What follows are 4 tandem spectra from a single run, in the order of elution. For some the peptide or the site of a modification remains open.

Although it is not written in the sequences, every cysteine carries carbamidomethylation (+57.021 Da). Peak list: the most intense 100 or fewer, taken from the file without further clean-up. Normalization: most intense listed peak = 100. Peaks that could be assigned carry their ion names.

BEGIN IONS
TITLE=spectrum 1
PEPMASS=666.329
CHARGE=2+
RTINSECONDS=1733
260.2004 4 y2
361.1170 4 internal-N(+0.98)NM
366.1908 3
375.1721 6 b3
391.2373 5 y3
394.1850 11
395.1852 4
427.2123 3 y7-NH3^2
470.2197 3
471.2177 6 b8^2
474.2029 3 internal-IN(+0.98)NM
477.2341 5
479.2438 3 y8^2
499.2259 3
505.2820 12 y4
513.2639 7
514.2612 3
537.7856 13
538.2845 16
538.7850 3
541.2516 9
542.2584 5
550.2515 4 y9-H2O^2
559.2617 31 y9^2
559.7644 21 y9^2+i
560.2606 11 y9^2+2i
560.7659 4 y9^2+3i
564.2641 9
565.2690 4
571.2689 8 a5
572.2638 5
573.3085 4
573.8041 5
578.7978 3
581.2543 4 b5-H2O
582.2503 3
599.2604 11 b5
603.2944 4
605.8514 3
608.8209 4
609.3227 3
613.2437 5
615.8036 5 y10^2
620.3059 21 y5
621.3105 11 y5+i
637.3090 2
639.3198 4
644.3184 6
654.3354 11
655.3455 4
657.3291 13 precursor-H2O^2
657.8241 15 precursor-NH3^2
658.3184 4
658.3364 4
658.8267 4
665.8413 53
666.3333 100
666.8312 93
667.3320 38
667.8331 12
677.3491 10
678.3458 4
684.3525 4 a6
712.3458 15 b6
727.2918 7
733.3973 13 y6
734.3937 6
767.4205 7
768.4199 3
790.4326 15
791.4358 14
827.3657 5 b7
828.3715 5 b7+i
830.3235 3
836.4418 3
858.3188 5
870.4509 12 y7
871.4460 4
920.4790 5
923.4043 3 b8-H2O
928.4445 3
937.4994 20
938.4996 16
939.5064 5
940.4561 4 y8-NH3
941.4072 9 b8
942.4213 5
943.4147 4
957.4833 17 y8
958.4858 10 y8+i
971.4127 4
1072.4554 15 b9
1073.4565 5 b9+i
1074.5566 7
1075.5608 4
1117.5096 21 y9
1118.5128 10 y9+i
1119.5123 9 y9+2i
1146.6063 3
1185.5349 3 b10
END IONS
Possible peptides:
- TICSHIN(+0.98)NMIK	0.95
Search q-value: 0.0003

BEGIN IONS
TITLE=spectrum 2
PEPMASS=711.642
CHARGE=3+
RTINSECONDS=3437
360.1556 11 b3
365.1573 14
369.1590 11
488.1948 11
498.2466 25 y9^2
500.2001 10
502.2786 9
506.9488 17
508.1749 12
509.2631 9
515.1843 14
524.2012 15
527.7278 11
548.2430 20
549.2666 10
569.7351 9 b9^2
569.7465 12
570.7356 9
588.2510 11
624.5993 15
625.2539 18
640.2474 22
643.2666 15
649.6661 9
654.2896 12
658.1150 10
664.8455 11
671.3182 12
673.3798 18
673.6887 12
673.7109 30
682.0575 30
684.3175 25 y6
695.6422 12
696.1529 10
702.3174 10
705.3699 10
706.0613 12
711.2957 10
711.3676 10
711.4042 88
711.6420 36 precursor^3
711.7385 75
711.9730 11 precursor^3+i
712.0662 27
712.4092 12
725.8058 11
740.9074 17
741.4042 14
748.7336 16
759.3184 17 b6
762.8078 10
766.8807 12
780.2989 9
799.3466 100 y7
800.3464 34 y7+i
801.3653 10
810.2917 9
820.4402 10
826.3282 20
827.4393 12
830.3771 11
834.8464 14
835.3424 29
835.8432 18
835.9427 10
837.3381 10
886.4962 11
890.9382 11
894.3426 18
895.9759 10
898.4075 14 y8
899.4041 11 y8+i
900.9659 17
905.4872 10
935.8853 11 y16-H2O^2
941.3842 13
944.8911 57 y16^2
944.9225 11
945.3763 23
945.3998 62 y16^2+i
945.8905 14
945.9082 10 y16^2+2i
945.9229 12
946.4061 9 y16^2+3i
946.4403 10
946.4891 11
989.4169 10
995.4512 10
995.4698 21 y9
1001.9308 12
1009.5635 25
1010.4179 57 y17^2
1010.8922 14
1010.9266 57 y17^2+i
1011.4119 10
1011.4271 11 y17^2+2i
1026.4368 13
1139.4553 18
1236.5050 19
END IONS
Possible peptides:
- LMDDFHYTDPVDGSYTEK	0.99
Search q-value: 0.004; Termini: one end was not made by the enzyme

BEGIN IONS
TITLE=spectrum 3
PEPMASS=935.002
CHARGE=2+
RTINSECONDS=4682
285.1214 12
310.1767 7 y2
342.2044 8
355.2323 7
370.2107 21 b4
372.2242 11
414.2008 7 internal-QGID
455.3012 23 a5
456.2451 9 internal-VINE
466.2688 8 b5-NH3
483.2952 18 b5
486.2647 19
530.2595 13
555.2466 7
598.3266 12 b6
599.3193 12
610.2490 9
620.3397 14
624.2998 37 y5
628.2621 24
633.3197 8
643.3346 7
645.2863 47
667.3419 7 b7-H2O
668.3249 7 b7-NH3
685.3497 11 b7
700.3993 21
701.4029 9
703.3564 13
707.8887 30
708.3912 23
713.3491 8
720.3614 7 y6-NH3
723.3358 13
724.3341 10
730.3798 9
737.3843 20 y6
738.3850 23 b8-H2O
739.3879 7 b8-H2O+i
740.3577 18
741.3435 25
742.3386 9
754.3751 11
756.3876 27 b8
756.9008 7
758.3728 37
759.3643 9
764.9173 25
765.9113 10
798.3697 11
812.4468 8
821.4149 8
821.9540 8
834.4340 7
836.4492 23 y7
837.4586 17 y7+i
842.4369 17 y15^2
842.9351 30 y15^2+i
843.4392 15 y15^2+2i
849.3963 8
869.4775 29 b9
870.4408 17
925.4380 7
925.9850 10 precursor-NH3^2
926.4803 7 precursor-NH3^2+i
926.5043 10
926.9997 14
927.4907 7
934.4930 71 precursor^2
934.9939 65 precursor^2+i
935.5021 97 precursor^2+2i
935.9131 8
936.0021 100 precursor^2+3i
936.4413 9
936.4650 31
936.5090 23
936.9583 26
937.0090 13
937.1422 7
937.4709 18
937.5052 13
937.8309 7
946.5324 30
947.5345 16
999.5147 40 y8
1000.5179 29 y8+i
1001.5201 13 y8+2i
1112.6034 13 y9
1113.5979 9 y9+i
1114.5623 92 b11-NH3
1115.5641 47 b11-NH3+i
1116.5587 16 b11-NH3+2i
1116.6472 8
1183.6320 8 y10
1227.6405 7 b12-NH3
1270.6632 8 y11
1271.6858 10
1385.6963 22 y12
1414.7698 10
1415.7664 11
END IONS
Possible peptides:
- LAQGIDSALYVINEAYK isolated at M+1	0.99
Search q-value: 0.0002

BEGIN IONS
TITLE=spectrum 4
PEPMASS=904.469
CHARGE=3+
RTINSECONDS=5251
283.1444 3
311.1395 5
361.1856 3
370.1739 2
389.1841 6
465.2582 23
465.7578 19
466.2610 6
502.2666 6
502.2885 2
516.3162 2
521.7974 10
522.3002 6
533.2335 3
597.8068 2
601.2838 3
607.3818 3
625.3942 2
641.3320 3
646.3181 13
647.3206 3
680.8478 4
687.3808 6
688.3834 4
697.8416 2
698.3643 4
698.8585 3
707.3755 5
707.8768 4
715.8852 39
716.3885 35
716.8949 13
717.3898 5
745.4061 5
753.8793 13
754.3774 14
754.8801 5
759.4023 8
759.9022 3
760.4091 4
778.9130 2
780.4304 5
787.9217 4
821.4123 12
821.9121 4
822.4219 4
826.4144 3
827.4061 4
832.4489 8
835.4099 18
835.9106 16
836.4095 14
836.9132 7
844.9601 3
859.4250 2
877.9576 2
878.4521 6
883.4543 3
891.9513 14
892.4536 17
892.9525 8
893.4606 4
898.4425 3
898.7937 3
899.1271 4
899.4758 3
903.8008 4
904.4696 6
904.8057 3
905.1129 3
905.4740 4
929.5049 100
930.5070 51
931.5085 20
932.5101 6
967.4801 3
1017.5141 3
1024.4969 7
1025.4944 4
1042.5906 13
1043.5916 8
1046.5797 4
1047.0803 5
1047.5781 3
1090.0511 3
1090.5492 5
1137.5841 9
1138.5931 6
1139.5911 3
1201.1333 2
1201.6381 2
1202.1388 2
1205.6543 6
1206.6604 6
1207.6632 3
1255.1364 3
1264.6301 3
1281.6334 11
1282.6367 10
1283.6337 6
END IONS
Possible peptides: unknown

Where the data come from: This one is from Adineta vaga. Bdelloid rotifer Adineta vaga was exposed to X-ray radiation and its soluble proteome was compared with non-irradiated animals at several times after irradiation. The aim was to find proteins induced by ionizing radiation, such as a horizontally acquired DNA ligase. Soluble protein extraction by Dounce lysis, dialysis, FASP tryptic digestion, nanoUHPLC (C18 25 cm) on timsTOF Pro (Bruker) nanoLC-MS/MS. Conditions of this sample: material: whole animal soluble protein extract. Cleavage enzyme: trypsin. Spectrometer: timsTOF Pro.